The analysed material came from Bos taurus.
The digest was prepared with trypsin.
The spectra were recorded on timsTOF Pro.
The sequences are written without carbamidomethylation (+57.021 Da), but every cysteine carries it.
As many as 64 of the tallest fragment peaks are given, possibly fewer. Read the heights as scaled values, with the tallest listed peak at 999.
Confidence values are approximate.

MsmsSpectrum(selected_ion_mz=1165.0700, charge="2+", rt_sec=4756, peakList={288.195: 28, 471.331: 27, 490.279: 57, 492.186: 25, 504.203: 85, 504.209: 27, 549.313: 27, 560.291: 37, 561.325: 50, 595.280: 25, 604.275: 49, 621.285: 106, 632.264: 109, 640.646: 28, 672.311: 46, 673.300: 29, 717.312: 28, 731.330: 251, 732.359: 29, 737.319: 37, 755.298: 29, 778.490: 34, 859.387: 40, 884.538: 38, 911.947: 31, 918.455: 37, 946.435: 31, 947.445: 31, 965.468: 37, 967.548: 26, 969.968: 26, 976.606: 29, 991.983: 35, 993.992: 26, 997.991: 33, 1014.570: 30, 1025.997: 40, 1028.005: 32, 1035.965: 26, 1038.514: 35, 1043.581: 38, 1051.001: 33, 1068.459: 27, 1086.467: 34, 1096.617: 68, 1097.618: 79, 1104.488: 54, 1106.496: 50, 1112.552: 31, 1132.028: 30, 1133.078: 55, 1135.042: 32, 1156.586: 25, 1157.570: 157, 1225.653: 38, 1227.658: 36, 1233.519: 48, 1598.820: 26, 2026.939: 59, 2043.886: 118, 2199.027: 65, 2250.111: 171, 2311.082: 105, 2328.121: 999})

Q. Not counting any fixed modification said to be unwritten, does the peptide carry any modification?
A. Yes. Modification entry: oxidation on M3.

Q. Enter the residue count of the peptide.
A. Residue count: 21.

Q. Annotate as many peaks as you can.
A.
- y4, 490.279
- y5 +A, 561.325
- y8 +PLL, 884.538
- y10 +PD, 1096.617
- y11 +E, 1225.653
- y15, 1598.820
- b4, 504.209
- b5 +Q, 632.264
- b6 +V, 731.330
- b7 +Q, 859.387
- b8 +S, 946.435
- b10 +SA, 1104.488
- b11 +E, 1233.519
- b10-18, 1086.467
- parent-64(2+), 1133.078
- b8 M+1, 947.445
- y10 M+1, 1097.618

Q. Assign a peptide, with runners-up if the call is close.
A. DQM[+15.9949]LQVQSSAEPDPLLATLEK
Probability correct: 99%

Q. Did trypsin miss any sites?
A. Missed cleavages: none.